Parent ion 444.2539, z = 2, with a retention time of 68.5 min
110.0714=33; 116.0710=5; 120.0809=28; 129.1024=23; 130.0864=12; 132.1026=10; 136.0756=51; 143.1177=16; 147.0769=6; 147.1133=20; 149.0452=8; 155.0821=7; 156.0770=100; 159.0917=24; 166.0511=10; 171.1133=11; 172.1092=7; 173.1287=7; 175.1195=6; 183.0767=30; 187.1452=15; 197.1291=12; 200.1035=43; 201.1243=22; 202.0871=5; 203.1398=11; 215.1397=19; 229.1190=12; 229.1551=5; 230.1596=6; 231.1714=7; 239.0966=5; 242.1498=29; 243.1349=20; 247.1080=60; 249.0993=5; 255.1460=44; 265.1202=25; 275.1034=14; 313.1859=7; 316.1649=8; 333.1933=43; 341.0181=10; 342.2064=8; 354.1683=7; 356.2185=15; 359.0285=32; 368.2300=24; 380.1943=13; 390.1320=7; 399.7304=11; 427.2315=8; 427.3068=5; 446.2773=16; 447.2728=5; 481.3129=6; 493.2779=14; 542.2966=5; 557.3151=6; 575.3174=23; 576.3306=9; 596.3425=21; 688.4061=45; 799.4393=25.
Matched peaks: y1-H2O at 129.1024, y1-NH3 at 130.0864, y1 at 147.1133, W immonium at 159.0917, a2 at 172.1092, b2-NH3 at 183.0767, b2 at 200.1035, b3 at 313.1859, y2-NH3 at 316.1649, y2 at 333.1933, int IEL at 356.2185, y6-H2O 2+ at 399.7304, y3 at 446.2773, int IELW at 542.2966, y4-H2O at 557.3151, y4 at 575.3174, y5 at 688.4061, y6-NH3 at 799.4393
Proposed sequence: AQIELWK [0.99]
Monoisotopic mass: 886.4913 Da | Mass error: +2.2 ppm | Intensity explained: 32% | Bonds covered: 5 of 6 | Source protein: adenosylhomocysteinase (ahcy, Q803T5) | Residues: 369-375 | Termini: one end was not made by the enzyme | Order not fixed by the main ion series: A1-Q2

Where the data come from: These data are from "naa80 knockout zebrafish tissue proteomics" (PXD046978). Sample species: Danio rerio. Experimental condition: material: gut; genotype: wild type. Peptides were generated by digestion with trypsin. Mass spectrometer Orbitrap Exploris 480, fragmentation HCD.